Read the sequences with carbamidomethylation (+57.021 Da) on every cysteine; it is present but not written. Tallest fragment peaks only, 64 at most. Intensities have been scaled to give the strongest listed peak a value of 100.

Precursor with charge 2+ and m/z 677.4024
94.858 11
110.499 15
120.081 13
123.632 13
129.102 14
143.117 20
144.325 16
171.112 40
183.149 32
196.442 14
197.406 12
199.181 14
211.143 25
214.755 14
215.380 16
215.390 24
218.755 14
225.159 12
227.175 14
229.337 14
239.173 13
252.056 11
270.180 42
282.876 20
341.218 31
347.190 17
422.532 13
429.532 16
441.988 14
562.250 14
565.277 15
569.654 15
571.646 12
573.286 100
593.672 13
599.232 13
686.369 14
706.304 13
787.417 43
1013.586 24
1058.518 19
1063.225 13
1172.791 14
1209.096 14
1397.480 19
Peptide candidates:
* AVVALLTIPEAEK [99%]
Modified residues: none
Formula: C62H108N14O19
Calculated mass: 1352.7915 Da
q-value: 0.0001
Protein match: Cullin-associated and neddylation-dissociated 1 (CAND1, A0A671W972)
Position in protein: 1195-1207
Residues whose order the peaks leave open: A1-V2, P9-E10, A11-K13
What each peak is:
94.858 11 ?
110.499 15 ?
120.081 13 ?
123.632 13 ?
129.102 14 y1-H2O
143.117 20 a2
144.325 16 ?
171.112 40 b2
183.149 32 ?
196.442 14 ?
197.406 12 ?
199.181 14 ?
211.143 25 ?
214.755 14 ?
215.380 16 ?
215.390 24 ?
218.755 14 ?
225.159 12 ?
227.175 14 ?
229.337 14 ?
239.173 13 ?
252.056 11 ?
270.180 42 b3
282.876 20 ?
341.218 31 b4
347.190 17 y3
422.532 13 ?
429.532 16 ?
441.988 14 ?
562.250 14 ?
565.277 15 ?
569.654 15 ?
571.646 12 ?
573.286 100 y5
593.672 13 ?
599.232 13 ?
686.369 14 y6
706.304 13 ?
787.417 43 y7
1013.586 24 y9
1058.518 19 ?
1063.225 13 ?
1172.791 14 ?
1209.096 14 ?
1397.480 19 ?

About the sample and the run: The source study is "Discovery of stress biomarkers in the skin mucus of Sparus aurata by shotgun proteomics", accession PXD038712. The sample material stems from Sparus aurata. Sample details: material: skin mucus; treatment: hypoxia. The digest was prepared with trypsin. Data acquired on Q Exactive.